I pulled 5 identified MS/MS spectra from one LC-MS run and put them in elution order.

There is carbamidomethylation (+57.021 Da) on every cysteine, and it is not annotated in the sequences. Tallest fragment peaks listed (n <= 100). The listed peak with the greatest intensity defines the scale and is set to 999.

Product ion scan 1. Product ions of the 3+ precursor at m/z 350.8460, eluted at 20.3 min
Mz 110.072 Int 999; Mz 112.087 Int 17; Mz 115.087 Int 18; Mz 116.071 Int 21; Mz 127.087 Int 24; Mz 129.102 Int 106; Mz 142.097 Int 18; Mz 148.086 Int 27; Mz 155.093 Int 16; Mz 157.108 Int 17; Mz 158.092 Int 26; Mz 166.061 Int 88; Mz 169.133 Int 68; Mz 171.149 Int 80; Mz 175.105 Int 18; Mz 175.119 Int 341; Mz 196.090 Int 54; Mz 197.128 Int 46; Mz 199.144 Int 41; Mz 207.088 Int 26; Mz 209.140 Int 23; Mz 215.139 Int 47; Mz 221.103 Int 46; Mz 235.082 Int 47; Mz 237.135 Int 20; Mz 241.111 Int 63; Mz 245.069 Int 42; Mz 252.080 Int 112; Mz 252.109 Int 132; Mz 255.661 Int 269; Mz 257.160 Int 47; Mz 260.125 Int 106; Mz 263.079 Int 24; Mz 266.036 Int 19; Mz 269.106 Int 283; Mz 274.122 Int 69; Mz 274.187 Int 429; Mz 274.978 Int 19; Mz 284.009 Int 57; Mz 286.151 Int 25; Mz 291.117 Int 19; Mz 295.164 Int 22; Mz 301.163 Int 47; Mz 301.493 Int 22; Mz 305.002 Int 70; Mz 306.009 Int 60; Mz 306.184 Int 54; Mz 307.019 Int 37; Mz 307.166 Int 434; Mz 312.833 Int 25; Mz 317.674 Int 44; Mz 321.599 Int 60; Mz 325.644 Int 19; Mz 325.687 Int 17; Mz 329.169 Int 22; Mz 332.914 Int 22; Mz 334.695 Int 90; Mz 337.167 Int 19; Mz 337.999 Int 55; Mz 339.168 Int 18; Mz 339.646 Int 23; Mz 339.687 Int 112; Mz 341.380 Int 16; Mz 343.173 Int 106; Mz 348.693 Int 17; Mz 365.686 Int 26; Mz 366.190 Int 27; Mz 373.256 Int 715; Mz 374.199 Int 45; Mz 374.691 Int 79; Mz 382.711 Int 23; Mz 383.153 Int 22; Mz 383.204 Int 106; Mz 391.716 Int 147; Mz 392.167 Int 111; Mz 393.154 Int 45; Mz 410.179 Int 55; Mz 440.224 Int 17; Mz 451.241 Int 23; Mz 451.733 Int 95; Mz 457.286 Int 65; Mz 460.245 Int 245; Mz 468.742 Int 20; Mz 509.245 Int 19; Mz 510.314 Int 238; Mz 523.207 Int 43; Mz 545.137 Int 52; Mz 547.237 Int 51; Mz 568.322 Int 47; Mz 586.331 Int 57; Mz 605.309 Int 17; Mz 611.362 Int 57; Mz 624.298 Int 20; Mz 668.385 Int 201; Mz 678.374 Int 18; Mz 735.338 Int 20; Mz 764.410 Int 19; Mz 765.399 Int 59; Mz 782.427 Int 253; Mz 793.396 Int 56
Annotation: {"y1 +R": 175.119, "y2 +V": 274.187, "y3 +V": 373.256, "y4 +H": 510.314, "y4^2+": 255.661, "y5 +T": 611.362, "y5^2+": 306.184, "y6 +G": 668.385, "y6^2+": 334.695, "y7 +N": 782.427, "y7^2+": 391.716, "y8^2+ +H": 460.245, "y8^3+": 307.166, "b2 +MH": 269.106, "b3 +N": 383.153, "b6^2+ +GTH": 339.646, "y1-18": 157.108, "y1-17": 158.092, "y2-17": 257.160, "y6-18^2+": 325.687, "y7-18": 764.410, "y7-17": 765.399, "y7-18^2+": 382.711, "y7-17^2+": 383.204, "y8-18^2+": 451.241, "y8-17^2+": 451.733, "b5-18": 523.207, "a2": 241.111, "internal VV-28": 171.149, "internal VV": 199.144, "internal HV-28": 209.140, "internal HV": 237.135, "internal HN": 252.109, "internal HNGT": 410.179, "immonium H": 110.072, "immonium R-17": 112.087}
Call: MHNGTHVVR
How sure: 0.99
Mass error: -2.6 ppm

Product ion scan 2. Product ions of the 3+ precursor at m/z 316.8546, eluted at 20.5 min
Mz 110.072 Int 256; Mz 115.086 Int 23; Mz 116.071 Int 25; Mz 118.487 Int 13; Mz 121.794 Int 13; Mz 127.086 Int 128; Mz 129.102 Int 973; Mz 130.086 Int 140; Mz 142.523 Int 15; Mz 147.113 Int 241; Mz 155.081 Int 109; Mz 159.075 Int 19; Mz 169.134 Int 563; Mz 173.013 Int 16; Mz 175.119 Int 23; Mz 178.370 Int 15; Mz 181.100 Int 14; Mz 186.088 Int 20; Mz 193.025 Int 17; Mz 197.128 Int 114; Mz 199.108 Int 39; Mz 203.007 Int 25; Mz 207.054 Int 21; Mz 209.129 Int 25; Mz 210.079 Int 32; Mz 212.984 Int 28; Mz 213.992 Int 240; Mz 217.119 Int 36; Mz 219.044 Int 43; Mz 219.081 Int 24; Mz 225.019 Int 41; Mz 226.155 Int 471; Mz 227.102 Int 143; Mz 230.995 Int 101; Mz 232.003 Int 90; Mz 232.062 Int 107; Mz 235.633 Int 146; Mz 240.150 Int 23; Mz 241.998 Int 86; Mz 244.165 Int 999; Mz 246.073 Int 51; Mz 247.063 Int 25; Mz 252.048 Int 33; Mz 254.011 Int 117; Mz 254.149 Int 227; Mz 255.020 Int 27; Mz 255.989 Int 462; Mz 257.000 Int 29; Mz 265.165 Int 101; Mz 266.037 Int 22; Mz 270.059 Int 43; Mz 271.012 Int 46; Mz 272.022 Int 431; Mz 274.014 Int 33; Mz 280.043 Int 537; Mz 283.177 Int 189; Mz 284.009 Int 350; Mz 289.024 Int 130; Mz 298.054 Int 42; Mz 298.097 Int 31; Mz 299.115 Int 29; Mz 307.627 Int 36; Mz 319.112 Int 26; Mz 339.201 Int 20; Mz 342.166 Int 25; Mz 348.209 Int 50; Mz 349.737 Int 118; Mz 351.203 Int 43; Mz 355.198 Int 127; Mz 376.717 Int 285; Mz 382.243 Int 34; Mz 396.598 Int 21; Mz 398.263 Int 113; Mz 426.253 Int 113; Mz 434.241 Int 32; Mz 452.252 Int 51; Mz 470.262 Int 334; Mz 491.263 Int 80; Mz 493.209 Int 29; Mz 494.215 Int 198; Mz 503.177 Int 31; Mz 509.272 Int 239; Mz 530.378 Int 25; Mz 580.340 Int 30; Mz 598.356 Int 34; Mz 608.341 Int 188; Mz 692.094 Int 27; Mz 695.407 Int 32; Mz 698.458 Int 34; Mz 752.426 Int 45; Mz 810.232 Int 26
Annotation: {"y1 +K": 147.113, "y2 +P": 244.165, "y4 +PE": 470.262, "y4^2+": 235.633, "y5 +K": 598.356, "y6 +P": 695.407, "y6^2+": 348.209, "y7 +G": 752.426, "y7^2+": 376.717, "y8^2+ +V": 426.253, "b2 +PV": 197.128, "b3 +G": 254.149, "b4 +P": 351.203, "b5^2+ +K": 240.150, "y1-18": 129.102, "y1-17": 130.086, "y3-18": 355.198, "y4-18": 452.252, "y5-18": 580.340, "y6-18^2+": 339.201, "a2": 169.134, "a3": 226.155, "internal GPK": 283.177, "internal VGPK": 382.243}
Call: PVGPKPEPK
How sure: 0.99
Mass error: -2.2 ppm

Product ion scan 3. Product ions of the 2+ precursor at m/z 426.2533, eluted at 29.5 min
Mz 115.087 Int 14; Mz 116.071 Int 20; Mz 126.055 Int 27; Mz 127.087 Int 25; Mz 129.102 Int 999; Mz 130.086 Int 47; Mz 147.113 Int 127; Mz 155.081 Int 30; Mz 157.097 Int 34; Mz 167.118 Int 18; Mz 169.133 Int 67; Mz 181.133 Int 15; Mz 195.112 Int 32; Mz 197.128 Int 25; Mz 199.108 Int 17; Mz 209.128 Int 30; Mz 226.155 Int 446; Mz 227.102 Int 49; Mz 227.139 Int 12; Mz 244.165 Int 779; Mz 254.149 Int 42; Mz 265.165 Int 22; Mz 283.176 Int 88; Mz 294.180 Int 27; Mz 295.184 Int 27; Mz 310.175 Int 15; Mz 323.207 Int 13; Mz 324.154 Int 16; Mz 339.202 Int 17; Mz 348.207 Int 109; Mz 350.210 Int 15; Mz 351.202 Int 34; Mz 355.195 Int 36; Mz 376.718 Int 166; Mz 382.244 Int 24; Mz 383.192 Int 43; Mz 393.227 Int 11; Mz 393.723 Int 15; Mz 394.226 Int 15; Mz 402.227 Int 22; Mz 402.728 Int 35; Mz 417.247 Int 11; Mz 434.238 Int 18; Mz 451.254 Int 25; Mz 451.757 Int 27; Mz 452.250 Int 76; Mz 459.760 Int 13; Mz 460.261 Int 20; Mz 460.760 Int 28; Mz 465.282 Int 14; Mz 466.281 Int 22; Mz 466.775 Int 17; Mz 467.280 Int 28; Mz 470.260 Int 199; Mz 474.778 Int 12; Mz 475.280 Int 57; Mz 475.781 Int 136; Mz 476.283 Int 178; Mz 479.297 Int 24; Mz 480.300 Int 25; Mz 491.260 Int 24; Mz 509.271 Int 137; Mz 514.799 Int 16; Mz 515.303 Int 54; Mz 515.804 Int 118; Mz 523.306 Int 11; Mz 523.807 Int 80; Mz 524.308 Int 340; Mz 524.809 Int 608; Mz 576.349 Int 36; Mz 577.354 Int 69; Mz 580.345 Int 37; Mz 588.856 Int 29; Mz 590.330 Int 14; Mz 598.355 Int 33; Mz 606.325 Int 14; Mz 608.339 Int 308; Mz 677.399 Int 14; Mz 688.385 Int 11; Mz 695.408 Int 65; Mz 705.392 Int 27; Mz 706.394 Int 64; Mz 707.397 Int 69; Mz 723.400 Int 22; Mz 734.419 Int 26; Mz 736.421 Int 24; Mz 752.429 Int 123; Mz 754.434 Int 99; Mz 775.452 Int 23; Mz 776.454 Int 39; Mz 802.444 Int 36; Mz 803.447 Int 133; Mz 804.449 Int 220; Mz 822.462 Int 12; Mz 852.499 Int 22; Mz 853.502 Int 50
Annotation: {"y1 +K": 147.113, "y2 +P": 244.165, "y4 +PE": 470.260, "y5 +K": 598.355, "y6 +P": 695.408, "y6^2+": 348.207, "y7 +G": 752.429, "y7^2+": 376.718, "b2 +VG": 157.097, "b3 +P": 254.149, "b4 +K": 382.244, "b5 +P": 479.297, "b6 +E": 608.339, "b7 +P": 705.392, "y1-17": 130.086, "y2-17": 227.139, "y3-18": 355.195, "y4-18": 452.250, "y5-18": 580.345, "y6-18": 677.399, "y6-18^2+": 339.202, "y7-18": 734.419, "b6-18": 590.330, "a2": 129.102, "a3": 226.155, "precursor-18^2+": 417.247, "internal GP-28": 127.087, "internal GP": 155.081, "internal PE-28": 199.108, "internal PE": 227.102, "internal GPK": 283.176, "internal PKP": 323.207, "internal PEP": 324.154}
Call: VGPKPEPK
How sure: 0.99
Mass error: +0.9 ppm

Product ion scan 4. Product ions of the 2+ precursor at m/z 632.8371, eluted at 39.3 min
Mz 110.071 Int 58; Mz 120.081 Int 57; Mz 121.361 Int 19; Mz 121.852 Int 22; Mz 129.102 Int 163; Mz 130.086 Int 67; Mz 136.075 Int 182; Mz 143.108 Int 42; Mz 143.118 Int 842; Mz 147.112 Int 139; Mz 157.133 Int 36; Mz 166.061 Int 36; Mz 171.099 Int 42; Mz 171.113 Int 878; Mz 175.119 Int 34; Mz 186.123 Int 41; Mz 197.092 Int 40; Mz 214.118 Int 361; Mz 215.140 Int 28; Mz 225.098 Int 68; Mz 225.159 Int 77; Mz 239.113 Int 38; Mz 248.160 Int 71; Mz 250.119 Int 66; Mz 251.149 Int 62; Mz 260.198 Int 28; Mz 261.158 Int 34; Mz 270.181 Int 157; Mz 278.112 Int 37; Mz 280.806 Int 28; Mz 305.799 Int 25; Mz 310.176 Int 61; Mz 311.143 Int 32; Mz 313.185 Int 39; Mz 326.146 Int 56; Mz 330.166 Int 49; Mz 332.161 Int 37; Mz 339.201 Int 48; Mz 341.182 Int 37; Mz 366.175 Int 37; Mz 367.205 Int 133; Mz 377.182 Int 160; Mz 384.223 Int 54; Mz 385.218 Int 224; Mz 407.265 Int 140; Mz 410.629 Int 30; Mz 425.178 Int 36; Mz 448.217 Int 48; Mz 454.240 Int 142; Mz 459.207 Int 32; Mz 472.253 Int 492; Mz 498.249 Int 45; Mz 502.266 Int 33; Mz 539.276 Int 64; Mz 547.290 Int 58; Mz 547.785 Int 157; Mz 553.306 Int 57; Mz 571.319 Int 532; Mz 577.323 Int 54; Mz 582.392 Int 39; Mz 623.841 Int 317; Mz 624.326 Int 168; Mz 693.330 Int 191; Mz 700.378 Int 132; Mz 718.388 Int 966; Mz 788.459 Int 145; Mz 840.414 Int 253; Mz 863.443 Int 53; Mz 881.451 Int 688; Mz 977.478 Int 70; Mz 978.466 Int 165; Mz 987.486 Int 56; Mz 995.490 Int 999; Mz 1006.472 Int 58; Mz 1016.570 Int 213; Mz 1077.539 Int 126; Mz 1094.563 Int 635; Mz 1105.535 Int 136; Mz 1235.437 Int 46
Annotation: {"y1 +K": 147.112, "y2 +T": 248.160, "y3 +H": 385.218, "y4 +S": 472.253, "y5 +V": 571.319, "y6 +F": 718.388, "y7 +Y": 881.451, "y8 +N": 995.490, "y8^2+": 498.249, "y9 +V": 1094.563, "y9^2+": 547.785, "b2 +AV": 171.113, "b3 +V": 270.181, "b4 +N": 384.223, "b5 +Y": 547.290, "y1-18": 129.102, "y1-17": 130.086, "y3-18": 367.205, "y4-18": 454.240, "y5-18": 553.306, "y6-18": 700.378, "y8-18": 977.478, "y8-17": 978.466, "y9-17": 1077.539, "y9-17^2+": 539.276, "a2": 143.118, "precursor-17^2+": 624.326, "internal VN-28": 186.123, "internal VN": 214.118, "internal SH": 225.098, "internal HT": 239.113, "internal NY-28": 250.119, "internal NY": 278.112, "internal VVN": 313.185, "internal SHT": 326.146, "internal VNY": 377.182, "immonium H": 110.071, "immonium F": 120.081, "immonium Y": 136.075}
Call: AVVNYFVSHTK
How sure: 0.99
Mass error: -1.2 ppm

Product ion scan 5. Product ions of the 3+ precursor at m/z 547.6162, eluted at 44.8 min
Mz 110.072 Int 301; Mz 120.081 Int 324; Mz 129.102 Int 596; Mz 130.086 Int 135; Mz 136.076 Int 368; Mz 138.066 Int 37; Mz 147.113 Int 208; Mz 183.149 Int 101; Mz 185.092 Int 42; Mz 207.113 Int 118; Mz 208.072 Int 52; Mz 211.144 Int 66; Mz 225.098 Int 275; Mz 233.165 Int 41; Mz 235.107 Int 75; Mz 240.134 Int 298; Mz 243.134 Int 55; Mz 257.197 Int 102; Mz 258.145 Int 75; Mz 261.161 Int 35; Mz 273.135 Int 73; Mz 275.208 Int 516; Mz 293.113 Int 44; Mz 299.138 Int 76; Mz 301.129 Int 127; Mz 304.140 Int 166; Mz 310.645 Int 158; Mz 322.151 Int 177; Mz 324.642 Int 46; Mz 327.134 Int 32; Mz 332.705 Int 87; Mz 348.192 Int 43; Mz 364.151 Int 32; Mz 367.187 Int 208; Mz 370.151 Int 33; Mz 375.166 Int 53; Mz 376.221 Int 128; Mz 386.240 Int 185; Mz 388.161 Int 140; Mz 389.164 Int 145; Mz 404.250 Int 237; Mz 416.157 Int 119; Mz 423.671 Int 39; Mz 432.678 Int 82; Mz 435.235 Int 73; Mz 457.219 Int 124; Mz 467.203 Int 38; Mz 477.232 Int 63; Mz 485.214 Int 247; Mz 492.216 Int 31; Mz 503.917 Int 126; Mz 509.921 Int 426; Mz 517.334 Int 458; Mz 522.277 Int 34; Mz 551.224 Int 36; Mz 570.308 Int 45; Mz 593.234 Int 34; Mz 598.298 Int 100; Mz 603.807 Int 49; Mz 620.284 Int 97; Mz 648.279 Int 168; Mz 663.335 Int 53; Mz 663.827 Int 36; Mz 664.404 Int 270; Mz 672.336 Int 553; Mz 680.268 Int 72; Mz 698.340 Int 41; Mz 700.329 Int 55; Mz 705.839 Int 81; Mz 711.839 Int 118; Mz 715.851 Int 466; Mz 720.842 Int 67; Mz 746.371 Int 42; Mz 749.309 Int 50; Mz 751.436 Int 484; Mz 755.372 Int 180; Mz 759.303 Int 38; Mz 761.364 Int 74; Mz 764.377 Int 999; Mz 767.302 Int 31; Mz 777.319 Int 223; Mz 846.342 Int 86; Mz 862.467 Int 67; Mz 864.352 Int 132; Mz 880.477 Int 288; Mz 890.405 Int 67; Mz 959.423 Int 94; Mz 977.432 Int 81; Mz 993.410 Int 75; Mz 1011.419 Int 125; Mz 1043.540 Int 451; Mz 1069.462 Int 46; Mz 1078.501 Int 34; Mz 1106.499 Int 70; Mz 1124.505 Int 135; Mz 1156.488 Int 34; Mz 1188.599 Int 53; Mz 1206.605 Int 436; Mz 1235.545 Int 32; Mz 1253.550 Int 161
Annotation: {"y1 +K": 147.113, "y2 +K": 275.208, "y3 +E": 404.250, "y4 +L": 517.334, "y5 +F": 664.404, "y5^2+": 332.705, "y6 +S": 751.436, "y6^2+": 376.221, "y7 +E": 880.477, "y8 +Y": 1043.540, "y8^2+": 522.277, "y9 +Y": 1206.605, "y9^2+": 603.807, "y10^2+ +H": 672.336, "y11^2+ +S": 715.851, "y12^2+ +P": 764.377, "y12^3+": 509.921, "b2 +LP": 211.144, "b4 +SH": 435.235, "b5 +Y": 598.298, "b6 +Y": 761.364, "b7 +E": 890.405, "b8 +S": 977.432, "b9 +F": 1124.505, "y1-18": 129.102, "y1-17": 130.086, "y2-18": 257.197, "y3-18": 386.240, "y7-18": 862.467, "y9-18": 1188.599, "y10-18^2+": 663.335, "y10-17^2+": 663.827, "y12-18^2+": 755.372, "b8-18": 959.423, "b9-18": 1106.499, "a2": 183.149, "a5": 570.308, "internal PS": 185.092, "internal SF-28": 207.113, "internal SH": 225.098, "internal FL-28": 233.165, "internal SF": 235.107, "internal EK-18": 240.134, "internal LE": 243.134, "internal EK": 258.145, "internal FL": 261.161, "internal HY-28": 273.135, "internal YE": 293.113, "internal YY-28": 299.138, "internal HY": 301.129, "internal PSH-18": 304.140, "internal PSH": 322.151, "internal YY": 327.134, "internal SFL": 348.192, "internal ESF": 364.151, "internal SHY-18": 370.151, "internal SHY": 388.161, "internal ESFL": 477.232, "internal PSHY": 485.214, "internal SHYY": 551.224, "internal HYYE": 593.234, "internal PSHYY": 648.279, "internal PSHYYE": 777.319, "immonium H": 110.072, "immonium F": 120.081, "immonium Y": 136.076}
Call: LPSHYYESFLEKK
How sure: 0.99
Mass error: +1.3 ppm

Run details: The sample derives from Homo sapiens. Precursors were fragmented using HCD.